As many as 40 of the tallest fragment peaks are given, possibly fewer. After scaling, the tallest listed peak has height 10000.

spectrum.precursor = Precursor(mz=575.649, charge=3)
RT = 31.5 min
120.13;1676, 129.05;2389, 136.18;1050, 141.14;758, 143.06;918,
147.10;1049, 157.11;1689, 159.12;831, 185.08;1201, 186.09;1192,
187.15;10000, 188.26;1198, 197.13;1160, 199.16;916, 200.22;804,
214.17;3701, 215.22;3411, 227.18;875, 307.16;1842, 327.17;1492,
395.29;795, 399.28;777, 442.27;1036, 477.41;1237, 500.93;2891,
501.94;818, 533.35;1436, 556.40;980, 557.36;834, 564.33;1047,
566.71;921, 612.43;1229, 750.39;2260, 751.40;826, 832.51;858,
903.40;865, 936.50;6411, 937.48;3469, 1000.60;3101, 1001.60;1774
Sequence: VNLIGVEPAGYGIHTGK - 99%
Mods: none
Formula: C78H125N21O23
Calculated monoisotopic mass: 1723.9257 Da
Explained intensity: 47%
Assigned peaks: y1-H2O 129.05; imm Y 136.18; y1 147.10; y2-NH3 187.15; b2-NH3 197.13; b2 214.17; b3 327.17; y4 442.27; y10^2 500.93; y11-H2O^2 556.40; y6 612.43; y8 832.51; y9 903.40; y10 1000.60; y10 iso1 1001.60

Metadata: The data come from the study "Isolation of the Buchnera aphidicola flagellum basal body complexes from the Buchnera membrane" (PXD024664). Species sampled: Buchnera aphidicola str. APS (Acyrthosiphon pisum). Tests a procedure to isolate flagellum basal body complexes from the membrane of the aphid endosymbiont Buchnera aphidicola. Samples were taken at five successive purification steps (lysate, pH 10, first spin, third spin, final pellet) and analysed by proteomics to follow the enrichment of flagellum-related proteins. Sample details: strain: APS (symbiont of Acyrthosiphon pisum); material: Buchnera cells isolated from pea aphids; host: Acyrthosiphon pisum line LSR1, 4th instar. Peptides were generated by digestion with trypsin. Acquisition instrument: Orbitrap Fusion. MS2 resolution: low (0.5 m/z tolerance).